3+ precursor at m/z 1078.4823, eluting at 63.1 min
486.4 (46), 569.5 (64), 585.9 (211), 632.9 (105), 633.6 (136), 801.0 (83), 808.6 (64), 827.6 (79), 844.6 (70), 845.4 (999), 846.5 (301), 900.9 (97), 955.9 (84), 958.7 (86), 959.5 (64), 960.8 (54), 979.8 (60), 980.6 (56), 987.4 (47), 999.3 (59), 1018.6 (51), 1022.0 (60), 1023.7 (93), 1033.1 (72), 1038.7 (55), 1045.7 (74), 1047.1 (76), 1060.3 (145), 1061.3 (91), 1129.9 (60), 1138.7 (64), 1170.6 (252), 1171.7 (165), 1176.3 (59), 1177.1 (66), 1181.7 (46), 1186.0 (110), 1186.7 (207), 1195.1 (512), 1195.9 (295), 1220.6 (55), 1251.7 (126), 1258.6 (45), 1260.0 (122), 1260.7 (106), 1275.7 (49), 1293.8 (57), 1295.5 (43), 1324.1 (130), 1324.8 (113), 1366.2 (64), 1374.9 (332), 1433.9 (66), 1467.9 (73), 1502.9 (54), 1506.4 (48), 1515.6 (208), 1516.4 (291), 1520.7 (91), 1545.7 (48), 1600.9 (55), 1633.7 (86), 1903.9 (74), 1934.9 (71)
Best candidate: LSVSVTGAEN(deam)GSGDSASLADDEPDIPDPM(ox)NAGK
Match confidence: 0.95
Cleavages seen: 16 of 32
From protein: Type IV pilin N-terminal domain-containing protein (JK351_10340, A0A8T5CZW9)
Protein positions: 89-121
Organism: Haloferax volcanii
Measured neutral mass: 3232.425 Da
Order not fixed by the main ion series: L1-V3, S4-V5, N10-D14, S15-A16, A19-D21, P23-D24, P26-D27, P28-A31, G32-K33
Peak identities: 486.4 -> b5, 569.5 -> b6-H2O, 585.9 -> y11 2+, 633.6 -> y6, 801.0 -> y15 2+, 808.6 -> b18-H2O 2+, 844.6 -> b9, 845.4 -> y8, 846.5 -> y8 isotope, 900.9 -> y17 2+, 958.7 -> y9, 1023.7 -> b22-H2O 2+, 1170.6 -> y11, 1171.7 -> y11 isotope, 1186.0 -> b25-H2O 2+, 1195.1 -> b25 2+, 1258.6 -> b14-NH3, 1260.0 -> y25 2+, 1275.7 -> b14, 1295.5 -> y26 2+, 1324.1 -> y27 2+, 1374.9 -> y28 2+, 1433.9 -> b16, 1467.9 -> y30 2+, 1515.6 -> b31 2+, 1520.7 -> b17, 1600.9 -> y15, 1633.7 -> b18, 1934.9 -> b21

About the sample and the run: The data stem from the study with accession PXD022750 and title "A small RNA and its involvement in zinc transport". Source species: Haloferax volcanii. Digestion: trypsin. Run on LTQ Orbitrap Velos, fragmented with CID. MS2 resolution: low (0.5 m/z tolerance).